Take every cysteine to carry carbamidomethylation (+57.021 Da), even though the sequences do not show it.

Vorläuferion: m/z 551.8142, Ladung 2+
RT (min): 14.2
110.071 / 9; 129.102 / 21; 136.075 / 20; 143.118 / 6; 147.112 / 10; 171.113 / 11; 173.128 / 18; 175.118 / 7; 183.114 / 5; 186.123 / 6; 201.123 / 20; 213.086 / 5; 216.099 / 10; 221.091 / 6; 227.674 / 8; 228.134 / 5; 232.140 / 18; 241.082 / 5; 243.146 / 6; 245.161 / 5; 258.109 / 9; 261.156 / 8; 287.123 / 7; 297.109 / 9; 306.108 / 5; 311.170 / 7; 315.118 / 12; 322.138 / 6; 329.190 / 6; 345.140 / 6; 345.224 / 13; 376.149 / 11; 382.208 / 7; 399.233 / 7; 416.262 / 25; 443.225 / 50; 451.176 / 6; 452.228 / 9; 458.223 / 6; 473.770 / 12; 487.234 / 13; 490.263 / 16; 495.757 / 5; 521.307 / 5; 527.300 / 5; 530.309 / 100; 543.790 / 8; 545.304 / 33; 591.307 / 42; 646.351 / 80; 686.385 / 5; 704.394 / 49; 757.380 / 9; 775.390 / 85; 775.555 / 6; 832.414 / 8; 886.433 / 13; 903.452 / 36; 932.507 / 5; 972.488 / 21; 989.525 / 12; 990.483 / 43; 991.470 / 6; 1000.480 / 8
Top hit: LGGK[Carbamyl]LTGTANK [90%]
Matched intensity: 20%
Cleavages seen: 8 of 10
Measured neutral mass: 1101.614 Da
Order not shown by the fragments: G7-A9
Marked peaks:
| m/z | ion |
|---|---|
| 129.102 | y1-18 |
| 143.118 | a2 |
| 147.112 | y1 |
| 171.113 | b2 |
| 228.134 | b3 |
| 243.146 | y2-18 |
| 261.156 | y2 |
| 382.208 | b4-17 |
| 399.233 | b4 |
| 490.263 | y5 |
| 591.307 | y6 |
| 686.385 | y7-18 |
| 704.394 | y7 |
| 932.507 | y9 |
| 989.525 | y10 |

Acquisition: The sample is from Homo sapiens. Sample conditions: material: colon biopsy tissue; clinical group: severe ulcerative colitis; treatment: none (no infliximab history). Digested with trypsin. Spectra from Orbitrap Exploris 480, fragmentation method HCD.